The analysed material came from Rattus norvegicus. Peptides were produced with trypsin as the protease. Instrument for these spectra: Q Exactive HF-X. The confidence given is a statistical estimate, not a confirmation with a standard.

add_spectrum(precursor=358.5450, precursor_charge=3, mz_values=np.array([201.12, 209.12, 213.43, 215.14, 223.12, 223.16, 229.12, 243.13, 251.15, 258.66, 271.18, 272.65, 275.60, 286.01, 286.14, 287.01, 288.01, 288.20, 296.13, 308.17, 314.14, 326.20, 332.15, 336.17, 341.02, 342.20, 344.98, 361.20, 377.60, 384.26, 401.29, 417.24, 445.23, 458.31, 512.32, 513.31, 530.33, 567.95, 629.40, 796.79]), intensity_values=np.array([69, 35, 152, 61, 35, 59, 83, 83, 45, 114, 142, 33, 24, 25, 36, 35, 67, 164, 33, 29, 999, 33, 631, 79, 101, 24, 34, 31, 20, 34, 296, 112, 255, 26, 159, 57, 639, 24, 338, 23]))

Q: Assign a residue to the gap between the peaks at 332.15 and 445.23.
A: gap=113.08; residue=leucine or isoleucine (L/I); residue mass=113.08

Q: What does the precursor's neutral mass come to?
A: A neutral mass of 1072.613 Da follows from (m/z − 1.00728) × 3.

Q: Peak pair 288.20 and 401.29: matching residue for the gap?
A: The interval measures 113.09 and matches leucine or isoleucine (L/I), residue mass 113.08.

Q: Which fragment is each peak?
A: 288.20: y2; 401.29: y3; 530.33: y4; 629.40: y5; 332.15: b3; 445.23: b4; 223.12: b4(2+); 272.65: b5(2+); 271.18: y2-NH3; 384.26: y3-NH3; 512.32: y4-H2O; 513.31: y4-NH3; 314.14: b3-H2O; 417.24: a4; 229.12: internal VE; 251.15: internal HI; 308.17: internal GHI; 342.20: internal IVE

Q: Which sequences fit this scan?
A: HGHIVELLR
Estimated confidence: 99%
Competing matches: none close

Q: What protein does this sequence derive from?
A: Glycerol-3-phosphate acyltransferase 1, mitochondrial (Gpam, P97564), residues 297 to 305.

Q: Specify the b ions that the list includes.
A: b3, b4 and b5.

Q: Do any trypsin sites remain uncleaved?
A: None.

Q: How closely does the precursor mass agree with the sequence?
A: By calculation the m/z is 358.5453, which means an error of -0.9 ppm.